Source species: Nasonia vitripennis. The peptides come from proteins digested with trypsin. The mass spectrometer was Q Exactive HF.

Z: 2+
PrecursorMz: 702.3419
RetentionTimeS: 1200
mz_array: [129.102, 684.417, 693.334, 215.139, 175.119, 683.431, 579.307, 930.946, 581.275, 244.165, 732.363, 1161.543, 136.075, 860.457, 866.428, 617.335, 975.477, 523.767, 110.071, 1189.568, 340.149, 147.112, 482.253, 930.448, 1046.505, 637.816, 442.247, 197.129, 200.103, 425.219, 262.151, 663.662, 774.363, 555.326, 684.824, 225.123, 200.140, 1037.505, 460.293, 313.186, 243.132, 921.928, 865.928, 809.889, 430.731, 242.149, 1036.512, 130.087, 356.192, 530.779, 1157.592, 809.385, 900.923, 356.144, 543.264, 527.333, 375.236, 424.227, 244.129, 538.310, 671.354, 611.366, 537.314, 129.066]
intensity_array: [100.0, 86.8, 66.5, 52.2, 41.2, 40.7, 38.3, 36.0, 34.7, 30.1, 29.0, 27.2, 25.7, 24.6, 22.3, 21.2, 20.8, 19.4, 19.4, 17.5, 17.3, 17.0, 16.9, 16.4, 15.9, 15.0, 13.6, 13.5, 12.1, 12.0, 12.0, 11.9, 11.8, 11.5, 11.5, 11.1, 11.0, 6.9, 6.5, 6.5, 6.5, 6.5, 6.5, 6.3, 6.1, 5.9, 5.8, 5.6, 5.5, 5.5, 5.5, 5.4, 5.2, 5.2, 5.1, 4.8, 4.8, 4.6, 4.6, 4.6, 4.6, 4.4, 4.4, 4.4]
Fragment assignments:
175.119,y1
262.151,y2
375.236,y3
617.335,y5
732.363,y6
860.457,y7
430.731,y7(2+)
975.477,y8
1046.505,y9
523.767,y9(2+)
1161.543,y10
581.275,y10(2+)
637.816,y11(2+)
243.132,b2
225.123,b2-H2O
340.149,b3-H2O
215.139,a2
693.334,precursor-H2O(2+)
356.192,internal-NQL
Best hit: EIDADKDNQLSR
Reliability: firm, 99%
Theoretical neutral mass: 1402.6688 Da | Error: +0.3 ppm | Matched intensity: 38% | Cleavages seen: 10 of 11 | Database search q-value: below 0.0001 | Precursor neutral mass: 1402.669 Da | Order taken from the database: N8-Q9